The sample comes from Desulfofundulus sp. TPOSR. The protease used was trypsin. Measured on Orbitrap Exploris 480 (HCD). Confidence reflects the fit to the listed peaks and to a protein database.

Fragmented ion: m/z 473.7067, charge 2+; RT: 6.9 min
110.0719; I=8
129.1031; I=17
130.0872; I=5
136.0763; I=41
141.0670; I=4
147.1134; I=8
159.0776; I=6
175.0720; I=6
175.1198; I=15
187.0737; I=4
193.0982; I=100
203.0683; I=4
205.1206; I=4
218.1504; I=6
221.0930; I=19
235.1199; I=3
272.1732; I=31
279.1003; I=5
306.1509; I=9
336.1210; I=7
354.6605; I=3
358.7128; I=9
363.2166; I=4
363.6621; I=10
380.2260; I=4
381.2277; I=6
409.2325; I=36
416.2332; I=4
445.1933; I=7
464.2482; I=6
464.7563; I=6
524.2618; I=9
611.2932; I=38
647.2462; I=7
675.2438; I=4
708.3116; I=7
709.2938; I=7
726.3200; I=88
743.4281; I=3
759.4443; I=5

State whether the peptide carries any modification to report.
No reportable modification.

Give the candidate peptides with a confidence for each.
* GYDSDHPR	99%

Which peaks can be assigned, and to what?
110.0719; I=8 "imm. H"
129.1031; I=17 "?"
130.0872; I=5 "?"
136.0763; I=41 "imm. Y"
141.0670; I=4 "?"
147.1134; I=8 "?"
159.0776; I=6 "?"
175.0720; I=6 "DS-CO internal"
175.1198; I=15 "y1"
187.0737; I=4 "?"
193.0982; I=100 "a2"
203.0683; I=4 "DS internal"
205.1206; I=4 "?"
218.1504; I=6 "?"
221.0930; I=19 "b2"
235.1199; I=3 "HP internal"
272.1732; I=31 "y2"
279.1003; I=5 "YD internal"
306.1509; I=9 "y5++"
336.1210; I=7 "b3"
354.6605; I=3 "y6-H2O++"
358.7128; I=9 "?"
363.2166; I=4 "?"
363.6621; I=10 "y6++"
380.2260; I=4 "?"
381.2277; I=6 "?"
409.2325; I=36 "y3"
416.2332; I=4 "?"
445.1933; I=7 "y7++"
464.2482; I=6 "?"
464.7563; I=6 "?"
524.2618; I=9 "y4"
611.2932; I=38 "y5"
647.2462; I=7 "a6"
675.2438; I=4 "b6"
708.3116; I=7 "y6-H2O"
709.2938; I=7 "y6-NH3"
726.3200; I=88 "y6"
743.4281; I=3 "?"
759.4443; I=5 "?"